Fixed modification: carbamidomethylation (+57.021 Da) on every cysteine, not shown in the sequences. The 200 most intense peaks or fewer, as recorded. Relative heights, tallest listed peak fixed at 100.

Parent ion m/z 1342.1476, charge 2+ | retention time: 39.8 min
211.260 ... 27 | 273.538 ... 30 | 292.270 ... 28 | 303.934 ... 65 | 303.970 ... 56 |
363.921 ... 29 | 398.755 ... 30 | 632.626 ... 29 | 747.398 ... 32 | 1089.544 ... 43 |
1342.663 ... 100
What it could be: {"TEGGTTVTVKDDQVYPMNPPKYDK": "60%", "another sequence or form": "40%"}
Measured neutral mass: 2682.281 Da
Peak labels:
747.40 y6+
1089.54 b11+

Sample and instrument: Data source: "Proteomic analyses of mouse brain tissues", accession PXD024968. The sample was prepared from Mus musculus. Digested with trypsin. Instrument: Q Exactive HF; fragmentation: HCD.